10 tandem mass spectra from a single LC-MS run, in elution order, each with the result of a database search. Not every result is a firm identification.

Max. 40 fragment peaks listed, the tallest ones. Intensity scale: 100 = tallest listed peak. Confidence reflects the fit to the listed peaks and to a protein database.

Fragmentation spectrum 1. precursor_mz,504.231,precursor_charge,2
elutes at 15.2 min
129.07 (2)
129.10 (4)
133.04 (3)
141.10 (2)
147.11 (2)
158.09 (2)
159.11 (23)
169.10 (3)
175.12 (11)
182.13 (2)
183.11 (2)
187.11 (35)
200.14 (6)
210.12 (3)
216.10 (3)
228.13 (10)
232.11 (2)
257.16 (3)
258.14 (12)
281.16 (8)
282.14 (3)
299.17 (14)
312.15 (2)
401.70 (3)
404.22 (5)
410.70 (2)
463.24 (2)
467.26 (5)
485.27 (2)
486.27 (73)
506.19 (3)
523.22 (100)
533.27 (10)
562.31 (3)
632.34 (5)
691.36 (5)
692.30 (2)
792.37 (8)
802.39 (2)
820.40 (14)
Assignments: y1 (175.12) | y5 (533.27) | y7 (792.37) | y6 (632.34) | y4 (404.22) | Imm-C(cam) (133.04) | b2 (216.10) | y1-NH3 (158.09)
Possible sequences:
#1 TNC[+57.0215]VEGTAR (confidence 90%)
Formula: C38H66N14O16S
Calculated monoisotopic mass: 1006.4502 Da
Intensity explained: 12%
Neutral mass: 1006.447 Da
Order not shown by the fragments: T1-N2, G6-A8

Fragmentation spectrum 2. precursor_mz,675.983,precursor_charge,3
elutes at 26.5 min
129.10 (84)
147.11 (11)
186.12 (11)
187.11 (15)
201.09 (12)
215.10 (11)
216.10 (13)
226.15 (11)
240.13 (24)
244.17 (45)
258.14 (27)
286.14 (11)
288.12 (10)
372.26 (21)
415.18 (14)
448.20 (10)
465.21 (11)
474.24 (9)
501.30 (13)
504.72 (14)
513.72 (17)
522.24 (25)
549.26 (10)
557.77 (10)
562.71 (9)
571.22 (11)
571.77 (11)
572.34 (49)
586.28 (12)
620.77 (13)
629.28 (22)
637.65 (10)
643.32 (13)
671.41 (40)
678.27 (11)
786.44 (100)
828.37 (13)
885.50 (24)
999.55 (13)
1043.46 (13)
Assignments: y7 (786.44) | y1-H2O (129.10) | y5 (572.34) | y2 (244.17) | y6 (671.41) | b2 (258.14) | b9-H3PO4^2 (522.24) | y8 (885.50) | b2-H2O (240.13) | b11-H3PO4^2 (629.28) | y3 (372.26) | internal-VD-CO (187.11) | internal-DVAE (415.18) | b9-H3PO4 (1043.46) | y4 (501.30) | p-H3PO4^3 (643.32) | b7-H3PO4 (828.37) | internal-TN (216.10) | y9 (999.55) | internal-AE (201.09) | b8-H3PO4^2 (465.21) | internal-DVA (286.14) | y1 (147.11) | internal-VD (215.10) | b9^2 (571.22) | y2-H2O (226.15) | b11^2 (678.27) | b10-H3PO4^2 (571.77) | b9-NH3^2 (562.71)
Possible sequences:
#1 KES[+79.9663]KDEETNVDVAEKPK (confidence 95%)
Formula: C81H137N22O36P
Calculated monoisotopic mass: 2024.9303 Da
Intensity explained: 84%
Neutral mass: 2024.927 Da
Order not shown by the fragments: K1-E2, S3-T8

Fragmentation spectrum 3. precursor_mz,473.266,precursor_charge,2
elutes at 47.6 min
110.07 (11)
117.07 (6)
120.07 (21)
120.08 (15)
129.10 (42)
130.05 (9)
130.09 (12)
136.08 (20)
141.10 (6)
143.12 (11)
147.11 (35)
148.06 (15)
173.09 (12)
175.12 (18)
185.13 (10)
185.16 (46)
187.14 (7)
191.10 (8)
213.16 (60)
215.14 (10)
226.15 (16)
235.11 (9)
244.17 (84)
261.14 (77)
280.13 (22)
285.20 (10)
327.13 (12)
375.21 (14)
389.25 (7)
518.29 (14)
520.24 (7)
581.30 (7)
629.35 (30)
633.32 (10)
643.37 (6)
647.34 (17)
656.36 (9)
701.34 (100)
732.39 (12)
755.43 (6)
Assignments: y1 (120.07) | y2-H2O (173.09) | b6 (656.36) | y2 (191.10) | b7 (755.43)
Possible sequences:
#1 KEEIVGVAT (confidence 70%)
Neutral mass: 944.517 Da

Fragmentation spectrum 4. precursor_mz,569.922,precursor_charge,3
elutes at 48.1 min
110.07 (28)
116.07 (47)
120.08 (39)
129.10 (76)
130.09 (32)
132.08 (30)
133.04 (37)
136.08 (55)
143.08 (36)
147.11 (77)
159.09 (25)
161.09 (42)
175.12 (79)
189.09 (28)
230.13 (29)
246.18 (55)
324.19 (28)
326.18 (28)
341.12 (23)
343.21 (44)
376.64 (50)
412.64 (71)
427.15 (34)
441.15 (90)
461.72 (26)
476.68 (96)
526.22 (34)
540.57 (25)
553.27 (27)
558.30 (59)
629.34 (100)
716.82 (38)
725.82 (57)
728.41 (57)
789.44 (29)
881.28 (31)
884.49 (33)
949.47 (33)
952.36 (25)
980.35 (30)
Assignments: y6 (629.34) | y1 (175.12) | y5 (558.30) | y7 (728.41) | y14^2 (725.82) | y3 (343.21) | y14-H2O^2 (716.82) | y9 (884.49) | b8 (881.28) | b9 (980.35) | a2 (230.13) | y3-NH3 (326.18) | Imm-W (159.09) | a9 (952.36)
Possible sequences:
#1 AWGNNQDGVVASQPAR + a calcium ion in place of two protons (+37.947 Da) (site open) (confidence 90%)
Neutral mass: 1706.744 Da

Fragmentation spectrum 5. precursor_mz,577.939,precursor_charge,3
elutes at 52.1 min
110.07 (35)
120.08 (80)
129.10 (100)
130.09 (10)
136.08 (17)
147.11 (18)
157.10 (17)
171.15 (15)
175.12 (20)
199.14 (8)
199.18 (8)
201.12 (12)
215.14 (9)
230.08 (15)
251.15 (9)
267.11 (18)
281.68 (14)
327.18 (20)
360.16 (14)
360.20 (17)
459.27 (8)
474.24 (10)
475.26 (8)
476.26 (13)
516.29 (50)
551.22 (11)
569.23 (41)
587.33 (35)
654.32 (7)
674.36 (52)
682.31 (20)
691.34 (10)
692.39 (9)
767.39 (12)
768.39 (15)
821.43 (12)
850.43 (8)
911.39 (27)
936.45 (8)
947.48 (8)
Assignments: internal-GV-CO (129.10) | Imm-F (120.08) | y7 (674.36) | y5 (516.29) | b5 (569.23) | Imm-H (110.07) | y6 (587.33) | b8 (911.39) | b6 (682.31) | y1 (175.12) | b2 (267.11) | internal-GV (157.10) | y3 (360.20) | internal-ND (230.08) | y8 (821.43) | b5-H2O (551.22) | y9 (936.45) | y4 (459.27) | a6 (654.32)
Possible sequences:
#1 HETSNINDFSAGVANR (confidence 99%)
Formula: C71H110N24O27
Calculated monoisotopic mass: 1730.7972 Da
Intensity explained: 70%
Neutral mass: 1730.795 Da
Order not shown by the fragments: H1-E2, T3-N5, A14-N15

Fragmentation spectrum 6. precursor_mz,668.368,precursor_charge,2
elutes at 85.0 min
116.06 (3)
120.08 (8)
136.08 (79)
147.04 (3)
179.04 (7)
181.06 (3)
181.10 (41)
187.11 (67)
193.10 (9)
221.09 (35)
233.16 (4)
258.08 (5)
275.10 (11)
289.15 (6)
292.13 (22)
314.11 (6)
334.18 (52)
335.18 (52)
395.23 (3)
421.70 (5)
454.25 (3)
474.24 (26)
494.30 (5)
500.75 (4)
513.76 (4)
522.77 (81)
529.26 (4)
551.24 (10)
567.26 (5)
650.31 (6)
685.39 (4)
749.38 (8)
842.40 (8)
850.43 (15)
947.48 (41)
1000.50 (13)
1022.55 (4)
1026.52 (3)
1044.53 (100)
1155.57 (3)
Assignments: y6 (685.39)
Possible sequences:
#1 TELH[+57.0215]IPNVDLK (confidence 25%)
#2 [+57.0215]-TELHIPNVDLK (confidence 10%)
Neutral mass: 1334.721 Da

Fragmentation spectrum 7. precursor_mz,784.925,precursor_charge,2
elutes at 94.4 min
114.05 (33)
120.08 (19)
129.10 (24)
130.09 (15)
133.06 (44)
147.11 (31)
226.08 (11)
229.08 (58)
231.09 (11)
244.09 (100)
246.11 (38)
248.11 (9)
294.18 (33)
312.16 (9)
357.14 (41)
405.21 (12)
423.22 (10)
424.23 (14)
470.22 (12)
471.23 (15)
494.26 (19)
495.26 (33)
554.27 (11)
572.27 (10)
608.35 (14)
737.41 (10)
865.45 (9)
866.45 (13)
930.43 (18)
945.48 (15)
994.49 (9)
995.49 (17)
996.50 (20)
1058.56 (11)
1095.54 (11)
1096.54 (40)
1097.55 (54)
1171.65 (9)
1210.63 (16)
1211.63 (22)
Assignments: y5 (495.26) | y1 (147.11) | y1-H2O (129.10) | Imm-F (120.08) | y9 (945.48) | y1-NH3 (130.09) | y6 (608.35) | y10 (1058.56) | y11 (1171.65)
Possible sequences:
#1 AGPTALLAHEIGFGSK (confidence 90%)
Formula: C71H113N19O21
Calculated monoisotopic mass: 1567.8358 Da
Intensity explained: 19%
Neutral mass: 1567.835 Da
Order not shown by the fragments: A1-A5, A8-E10, G12-S15

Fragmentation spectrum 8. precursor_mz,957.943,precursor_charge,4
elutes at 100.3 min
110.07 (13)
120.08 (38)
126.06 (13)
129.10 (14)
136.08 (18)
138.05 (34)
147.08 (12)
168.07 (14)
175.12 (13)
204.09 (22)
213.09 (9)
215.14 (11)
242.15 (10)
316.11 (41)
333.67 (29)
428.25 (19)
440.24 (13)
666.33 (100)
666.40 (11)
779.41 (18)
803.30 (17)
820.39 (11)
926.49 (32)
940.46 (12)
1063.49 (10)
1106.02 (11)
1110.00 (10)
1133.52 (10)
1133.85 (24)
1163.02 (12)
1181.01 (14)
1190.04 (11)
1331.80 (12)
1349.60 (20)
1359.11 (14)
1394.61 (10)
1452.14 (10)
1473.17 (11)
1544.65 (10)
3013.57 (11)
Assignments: y6 (666.33) | b3 (316.11) | Imm-F (120.08) | y8 (926.49) | y6^2 (333.67) | y29^3 isotope (1133.85) | y23-NH3^2 (1349.60) | Imm-Y (136.08) | y7 (779.41) | b21-NH3^2 (1181.01) | y4 (440.24) | Imm-H (110.07) | y1 (175.12) | y25^2 (1473.17) | y29^3 (1133.52) | b24^2 (1394.61) | internal-PD (213.09)
Possible sequences:
#1 EDALPDLKTEYEVDSEDRSGQYSC[+57.0215]IFLPEHAGR picked at isotope +2 (confidence 85%)
#2 EDALPDLKTEYEVDSEDRSGQ[+0.9840]YSC[+57.0215]IFLPEHAGR picked at isotope +1 (confidence 5%)
Formula: C164H248N44O60S
Calculated monoisotopic mass: 3825.7428 Da
Intensity explained: 57%
Neutral mass: 3827.743 Da (M+2 peak)
Order not shown by the fragments: E1-A3, P5-K8, T9-C24, P28-E29, H30-G32

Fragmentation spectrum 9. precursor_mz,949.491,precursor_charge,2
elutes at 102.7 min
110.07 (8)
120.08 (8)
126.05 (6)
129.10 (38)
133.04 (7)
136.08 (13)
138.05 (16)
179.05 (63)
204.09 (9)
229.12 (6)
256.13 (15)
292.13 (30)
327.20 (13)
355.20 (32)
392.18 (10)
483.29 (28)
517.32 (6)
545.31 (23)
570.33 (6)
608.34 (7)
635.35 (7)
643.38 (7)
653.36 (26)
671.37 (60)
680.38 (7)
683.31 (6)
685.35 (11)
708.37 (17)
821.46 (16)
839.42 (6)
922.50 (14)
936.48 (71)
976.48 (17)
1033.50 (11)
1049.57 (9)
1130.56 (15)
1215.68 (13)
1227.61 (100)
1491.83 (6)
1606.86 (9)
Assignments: y11 (1227.61) | y1 (179.05) | b7 (671.37) | internal-PSAV (355.20) | y2 (292.13) | b7-H2O (653.36) | internal-PPGPPV (545.31) | y8 (976.48) | y10 (1130.56) | internal-PSA (256.13) | b10 (922.50) | Imm-Y (136.08) | b13 (1215.68) | internal-PPVYLD (685.35) | y9 (1033.50) | internal-YLD (392.18) | b16 (1606.86) | a7 (643.38) | Imm-C(cam) (133.04) | b13^2 (608.34) | internal-PPVYL (570.33) | b15 (1491.83) | y5 (683.31) | internal-LD (229.12)
Possible sequences:
#1 TSKPSAVPPGPPVYLDLC[+57.0215] (confidence 90%)
Formula: C86H136N20O26S
Calculated monoisotopic mass: 1896.9655 Da
Intensity explained: 66%
Neutral mass: 1896.967 Da
Order not shown by the fragments: T1-V7, P11-V13, Y14-L15

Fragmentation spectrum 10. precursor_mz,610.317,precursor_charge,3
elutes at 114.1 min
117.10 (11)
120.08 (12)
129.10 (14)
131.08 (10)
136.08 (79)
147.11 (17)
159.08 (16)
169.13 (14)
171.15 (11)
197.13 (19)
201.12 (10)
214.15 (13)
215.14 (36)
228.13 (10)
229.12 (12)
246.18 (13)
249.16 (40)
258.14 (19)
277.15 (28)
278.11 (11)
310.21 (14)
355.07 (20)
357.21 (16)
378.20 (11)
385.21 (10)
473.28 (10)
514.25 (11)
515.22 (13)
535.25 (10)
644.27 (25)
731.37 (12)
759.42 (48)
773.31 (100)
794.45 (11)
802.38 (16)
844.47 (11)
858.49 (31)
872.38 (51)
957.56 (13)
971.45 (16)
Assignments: b7 (773.31) | b8 (872.38) | y7 (759.42) | y8 (858.49) | b6 (644.27) | y1 (147.11) | b9 (971.45) | y3-H2O (357.21) | y1-H2O (129.10) | y9 (957.56) | y2 (246.18) | b5 (515.22) | internal-EV (229.12) | internal-VGDL (385.21) | internal-EV-CO (201.12) | internal-IN (228.13)
Possible sequences:
#1 M[+15.9949]S[-18.0106]INAEEVVVGDLVEVK (confidence 65%)
#2 M[+15.9949]SINAE[-18.0106]EVVVGDLVEVK (confidence 15%)
#3 M[+15.9949]SINAEE[-18.0106]VVVGDLVEVK (confidence 5%)
Neutral mass: 1827.929 Da

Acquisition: Sample organism: Bos taurus. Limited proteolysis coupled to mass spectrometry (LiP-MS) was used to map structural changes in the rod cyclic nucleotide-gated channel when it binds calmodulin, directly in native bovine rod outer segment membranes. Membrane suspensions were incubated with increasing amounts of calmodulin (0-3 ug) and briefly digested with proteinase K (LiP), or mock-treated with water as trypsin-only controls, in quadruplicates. Sample conditions: material: rod outer segment membranes. The protease here was trypsin. The fragmentation method was HCD, and the measurements were made on Orbitrap Exploris 480.